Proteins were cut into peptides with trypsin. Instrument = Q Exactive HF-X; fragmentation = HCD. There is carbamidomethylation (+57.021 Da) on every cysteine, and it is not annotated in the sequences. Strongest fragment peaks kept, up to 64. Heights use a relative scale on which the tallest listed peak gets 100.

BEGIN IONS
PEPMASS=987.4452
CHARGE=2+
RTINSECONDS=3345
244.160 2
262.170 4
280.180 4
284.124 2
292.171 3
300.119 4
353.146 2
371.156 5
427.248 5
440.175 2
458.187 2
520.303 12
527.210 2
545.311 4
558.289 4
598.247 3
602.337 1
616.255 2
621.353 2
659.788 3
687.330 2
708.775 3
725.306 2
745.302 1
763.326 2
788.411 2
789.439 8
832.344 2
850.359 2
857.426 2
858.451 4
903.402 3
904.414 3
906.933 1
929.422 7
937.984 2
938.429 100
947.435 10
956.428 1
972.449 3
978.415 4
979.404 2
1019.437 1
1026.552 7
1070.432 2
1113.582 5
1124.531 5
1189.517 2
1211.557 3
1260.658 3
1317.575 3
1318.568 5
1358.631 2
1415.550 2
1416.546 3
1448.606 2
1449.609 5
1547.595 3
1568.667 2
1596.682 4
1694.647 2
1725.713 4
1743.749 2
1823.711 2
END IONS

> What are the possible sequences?
SPDASSAFSPAS(ph)PATPNGTK(+4)
Confidence in the match: almost certain, 99%

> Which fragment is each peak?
{"284.124": "internal PDA", "300.119": "b3+", "353.146": "b4-H2O+", "371.156": "b4+", "440.175": "b5-H2O+", "458.187": "b5+", "520.303": "y5+", "527.210": "b6-H2O+", "598.247": "b7-H2O+", "616.255": "b7+", "621.353": "y6+", "763.326": "b8+", "789.439": "y8+", "832.344": "b9-H2O+", "850.359": "b9+", "858.451": "y9-H3PO4+", "938.429": "y9-H2O+", "956.428": "y9+", "1026.552": "y11-H3PO4+", "1113.582": "y12-H3PO4+", "1124.531": "y11+", "1211.557": "y12+", "1260.658": "y13-H3PO4+", "1358.631": "y13+"}

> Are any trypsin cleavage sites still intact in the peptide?
Count: 0.